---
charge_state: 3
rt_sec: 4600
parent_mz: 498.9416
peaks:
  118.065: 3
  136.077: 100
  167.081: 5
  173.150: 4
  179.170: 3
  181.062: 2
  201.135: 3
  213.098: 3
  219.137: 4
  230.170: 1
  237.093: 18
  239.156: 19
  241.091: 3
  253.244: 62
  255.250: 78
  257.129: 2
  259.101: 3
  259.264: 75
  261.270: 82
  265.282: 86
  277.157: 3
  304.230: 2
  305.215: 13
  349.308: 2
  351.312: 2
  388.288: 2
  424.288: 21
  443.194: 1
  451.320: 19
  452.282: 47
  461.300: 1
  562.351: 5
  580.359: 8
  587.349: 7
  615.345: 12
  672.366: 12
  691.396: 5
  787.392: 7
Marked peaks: 136.077: Imm-Y | 305.215: whole tag | 424.288: a1 | 451.320: y1 | 452.282: b1 | 562.351: y2-H2O | 580.359: y2 | 587.349: a2 | 615.345: b2 | 672.366: b3 | 691.396: y3-NH3 | 787.392: b4
Possible peptides:
1) (tmtpro)-FYGDQEK(tmtpro) (very strong, 99%)
Formula: C56[13C]14H105N11[15N]4O20
Precursor error: +1.2 ppm
Bond coverage: 6 of 6
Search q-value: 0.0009
Measured neutral mass: 1493.803 Da

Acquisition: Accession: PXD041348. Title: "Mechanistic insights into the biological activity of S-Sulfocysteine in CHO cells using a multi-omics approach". In terms of species, the sample is from Cricetulus griseus. Proteins were subjected to digestion with trypsin. Recorded on timsTOF Pro.